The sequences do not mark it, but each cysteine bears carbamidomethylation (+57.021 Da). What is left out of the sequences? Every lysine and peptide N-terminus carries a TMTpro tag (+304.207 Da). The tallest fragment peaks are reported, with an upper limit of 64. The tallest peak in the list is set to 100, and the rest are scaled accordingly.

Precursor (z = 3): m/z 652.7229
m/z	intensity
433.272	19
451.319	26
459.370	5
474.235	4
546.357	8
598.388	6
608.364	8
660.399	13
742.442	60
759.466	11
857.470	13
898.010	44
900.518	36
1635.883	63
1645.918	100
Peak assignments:
451.319 y1+
598.388 y2+
742.442 y4+
857.470 y5+
433.272 b1+
546.357 b2+
660.399 b3+
759.466 b4+
Shortlist:
#1 QINVARLDGSFK, probability 0.99
Modified residues: only the fixed ones
Chemical formula: C75[13C]14H148N20[15N]4O24
Error: +1.0 ppm
Taxon: Homo sapiens

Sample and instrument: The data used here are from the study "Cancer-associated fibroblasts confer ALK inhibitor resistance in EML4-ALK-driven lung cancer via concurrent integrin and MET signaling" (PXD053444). Species sampled: Homo sapiens. Recorded for this sample: run type: fraction series; extract: whole proteome (no phospho-enrichment); tmt channels: vehicle (DMSO) or ALK inhibitor (AL1), monoculture or coculture with fibroblasts, 4 replicates each; fraction: 22. Enzyme used for proteolysis: trypsin. Instrument of acquisition: Q Exactive.